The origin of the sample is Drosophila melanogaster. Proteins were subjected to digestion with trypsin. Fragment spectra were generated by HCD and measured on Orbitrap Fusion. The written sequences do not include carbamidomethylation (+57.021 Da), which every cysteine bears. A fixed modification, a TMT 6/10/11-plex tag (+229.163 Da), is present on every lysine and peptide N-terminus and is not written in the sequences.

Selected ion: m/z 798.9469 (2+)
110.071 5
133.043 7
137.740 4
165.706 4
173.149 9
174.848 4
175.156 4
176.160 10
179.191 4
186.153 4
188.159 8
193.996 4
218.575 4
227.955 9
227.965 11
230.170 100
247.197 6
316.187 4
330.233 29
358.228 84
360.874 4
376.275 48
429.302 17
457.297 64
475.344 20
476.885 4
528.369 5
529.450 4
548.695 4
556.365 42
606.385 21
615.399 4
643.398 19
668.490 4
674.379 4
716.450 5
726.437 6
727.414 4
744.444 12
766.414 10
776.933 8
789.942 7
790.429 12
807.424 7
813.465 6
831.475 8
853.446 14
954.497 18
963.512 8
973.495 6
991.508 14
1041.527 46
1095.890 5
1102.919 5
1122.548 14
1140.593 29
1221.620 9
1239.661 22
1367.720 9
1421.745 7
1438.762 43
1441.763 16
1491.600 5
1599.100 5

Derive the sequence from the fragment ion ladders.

The uncharged mass of the precursor at m/z 798.9469 (2+) is 1595.879 Da.

y ions, from the C-terminus, starting at water plus a proton (19.018):
y1 376.275: +357.257 = K(+229.16)
y2 475.344: +99.069 = V
y3 606.385: +131.041 = M
y4 766.414: +160.029 = C(+57.02)
y5 853.446: +87.032 = S
y6 954.497: +101.051 = T
y7 1041.527: +87.030 = S
y8 1140.593: +99.066 = V
y9 1239.661: +99.068 = V
Subtract the last y ion from the whole peptide (MH+): 357.23 = Q with the terminal +229.16

b series, reading in from the N-terminus, initial value a proton (1.007):
b1 358.228: +357.221 = Q with the terminal +229.16
b2 457.297: +99.069 = V
b3 556.365: +99.068 = V
b4 643.398: +87.033 = S
b5 744.444: +101.046 = T
b6 831.475: +87.031 = S
b7 991.508: +160.033 = C(+57.02)
b8 1122.548: +131.040 = M
b9 1221.620: +99.072 = V
Beyond the last b ion, up to the whole peptide (MH+, less water): 357.26 = K(+229.16)

Calculated mass 1595.878 Da; matched peptide QVVSTSCMVK.

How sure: 0.99
Peak identities:
- 376.275: y1 +K
- 475.344: y2 +V
- 606.385: y3 +M
- 766.414: y4 +C
- 853.446: y5 +S
- 954.497: y6 +T
- 1041.527: y7 +S
- 1140.593: y8 +V
- 1239.661: y9 +V
- 358.228: b1 +Q
- 457.297: b2 +V
- 556.365: b3 +V
- 643.398: b4 +S
- 744.444: b5 +T
- 831.475: b6 +S
- 991.508: b7 +C
- 1122.548: b8 +M
- 1221.620: b9 +V
- 726.437: b5-H2O
- 727.414: b5-NH3
- 813.465: b6-H2O
- 973.495: b7-H2O
- 330.233: a1
- 429.302: a2
- 528.369: a3
- 615.399: a4
- 716.450: a5
- 963.512: a7
- 789.942: precursor-H2O(2+)
- 790.429: precursor-NH3(2+)
- 133.043: immonium C(cam)
- 230.170: tag ion